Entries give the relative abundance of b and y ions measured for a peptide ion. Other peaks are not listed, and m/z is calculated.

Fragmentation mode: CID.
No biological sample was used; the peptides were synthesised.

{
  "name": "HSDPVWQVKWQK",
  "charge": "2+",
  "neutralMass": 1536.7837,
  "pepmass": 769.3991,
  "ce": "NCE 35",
  "peak_mz": [225.098, 275.171, 340.125, 408.740, 425.696, 437.178, 461.251, 475.230, 501.780, 536.246, 539.277, 551.314, 589.346, 599.840, 632.317, 657.354, 688.414, 696.346, 700.870, 722.326, 816.473, 850.384, 949.453, 1002.552, 1077.548, 1101.620, 1198.673, 1263.627, 1313.700, 1391.686, 1400.732],
  "y": [4, 2, 28, 1, 2, 1, 14, 3, 2, 8, 5, 2, 18, 18, 6, 6, 12, 27, 25, 11, 9, 13, 26, 18, 20, 2, 100, 6, 26, 5, 7],
  "ann": ["b2+", "y2+", "b3+", "y6++", "b7++", "b4+", "y3+", "b8++", "y7++", "b5+", "b9++", "y8++", "y4+", "y9++", "b10++", "y10++", "y5+", "b11++", "y11++", "b6+", "y6+", "b7+", "b8+", "y7+", "b9+", "y8+", "y9+", "b10+", "y10+", "b11+", "y11+"]
}

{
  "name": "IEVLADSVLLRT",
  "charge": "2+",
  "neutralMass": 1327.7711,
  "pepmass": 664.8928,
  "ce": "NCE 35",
  "peak_mz": [243.134, 276.167, 342.202, 389.251, 402.235, 455.286, 502.335, 526.324, 543.830, 601.403, 605.364, 608.351, 641.350, 688.435, 728.383, 803.462, 827.451, 874.499, 940.535, 987.583, 1053.619, 1086.652],
  "y": [3, 4, 4, 4, 1, 3, 4, 4, 3, 4, 100, 9, 11, 2, 2, 4, 3, 6, 5, 4, 5, 3],
  "ann": ["b2+", "y2+", "b3+", "y3+", "y7++", "b4+", "y4+", "b5+", "y10++", "y5+", "b11++", "y11++", "b6+", "y6+", "b7+", "y7+", "b8+", "y8+", "b9+", "y9+", "b10+", "y10+"]
}

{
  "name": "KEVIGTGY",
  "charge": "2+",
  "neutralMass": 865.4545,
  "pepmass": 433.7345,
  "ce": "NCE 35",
  "peak_mz": [182.081, 239.103, 258.145, 340.150, 343.198, 357.213, 397.172, 470.297, 510.256, 527.319, 609.324, 628.366, 685.388, 738.367],
  "y": [49, 39, 6, 7, 4, 52, 87, 100, 58, 9, 7, 41, 49, 1],
  "ann": ["y1+", "y2+", "b2+", "y3+", "b7++", "b3+", "y4+", "b4+", "y5+", "b5+", "y6+", "b6+", "b7+", "y7+"]
}

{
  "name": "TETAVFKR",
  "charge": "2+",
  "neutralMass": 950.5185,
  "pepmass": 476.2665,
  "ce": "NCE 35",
  "peak_mz": [175.119, 231.098, 275.179, 303.214, 310.698, 332.145, 361.221, 403.182, 425.743, 450.282, 502.251, 549.351, 620.388, 649.319, 721.436, 777.414, 850.478],
  "y": [10, 28, 5, 6, 3, 10, 91, 6, 11, 38, 4, 31, 33, 3, 100, 2, 1],
  "ann": ["y1+", "b2+", "y4++", "y2+", "y5++", "b3+", "y6++", "b4+", "y7++", "y3+", "b5+", "y4+", "y5+", "b6+", "y6+", "b7+", "y7+"]
}